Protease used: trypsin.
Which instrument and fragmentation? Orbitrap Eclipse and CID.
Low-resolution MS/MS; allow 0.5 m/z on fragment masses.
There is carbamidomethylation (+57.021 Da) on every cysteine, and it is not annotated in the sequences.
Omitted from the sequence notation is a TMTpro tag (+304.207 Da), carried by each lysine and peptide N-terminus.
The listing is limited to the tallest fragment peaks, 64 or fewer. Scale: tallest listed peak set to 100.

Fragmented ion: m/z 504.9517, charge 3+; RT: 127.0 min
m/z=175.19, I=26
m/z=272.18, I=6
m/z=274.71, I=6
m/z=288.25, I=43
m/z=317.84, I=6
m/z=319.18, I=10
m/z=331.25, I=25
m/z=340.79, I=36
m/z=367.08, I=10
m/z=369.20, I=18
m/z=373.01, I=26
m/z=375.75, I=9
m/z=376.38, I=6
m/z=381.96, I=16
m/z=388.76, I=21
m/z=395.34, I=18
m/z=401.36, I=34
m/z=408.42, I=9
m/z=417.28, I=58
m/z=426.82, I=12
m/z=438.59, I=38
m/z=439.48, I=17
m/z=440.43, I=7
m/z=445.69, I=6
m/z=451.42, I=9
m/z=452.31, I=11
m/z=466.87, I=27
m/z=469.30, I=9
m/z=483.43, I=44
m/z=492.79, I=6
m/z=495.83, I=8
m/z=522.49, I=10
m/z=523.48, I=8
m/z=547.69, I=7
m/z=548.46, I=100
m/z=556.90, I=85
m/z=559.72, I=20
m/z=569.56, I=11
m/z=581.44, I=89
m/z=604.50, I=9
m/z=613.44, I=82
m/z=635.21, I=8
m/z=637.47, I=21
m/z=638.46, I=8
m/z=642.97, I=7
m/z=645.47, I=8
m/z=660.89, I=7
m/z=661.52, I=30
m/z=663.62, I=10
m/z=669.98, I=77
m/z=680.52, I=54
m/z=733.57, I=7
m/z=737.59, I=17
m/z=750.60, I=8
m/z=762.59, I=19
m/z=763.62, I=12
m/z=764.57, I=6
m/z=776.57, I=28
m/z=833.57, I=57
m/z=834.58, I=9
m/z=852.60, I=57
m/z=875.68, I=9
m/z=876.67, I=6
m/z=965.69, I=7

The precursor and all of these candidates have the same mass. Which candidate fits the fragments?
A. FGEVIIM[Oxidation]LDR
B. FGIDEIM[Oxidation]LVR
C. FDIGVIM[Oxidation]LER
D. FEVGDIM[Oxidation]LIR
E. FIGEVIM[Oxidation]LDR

Select D (FEVGDIM[Oxidation]LIR).

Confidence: 99%
Identified fragments: y1 at 175.19 | y4²⁺ at 274.71 | y2 at 288.25 | y5²⁺ at 331.25 | y6²⁺ at 388.76 | y3 at 401.36 | y7-H2O²⁺ at 408.42 | y7²⁺ at 417.28 | b5²⁺ at 426.82 | b1 at 452.31 | y8²⁺ at 466.87 | b6²⁺ at 483.43 | y9-H2O²⁺ at 522.49 | y4 at 548.46 | b7²⁺ at 556.90 | b2 at 581.44 | b8-H2O²⁺ at 604.50 | b8²⁺ at 613.44 | b9-H2O²⁺ at 660.89 | y5 at 661.52 | b9²⁺ at 669.98 | b3 at 680.52 | b4 at 737.59 | y6 at 776.57 | y7 at 833.57 | b5 at 852.60 | b6 at 965.69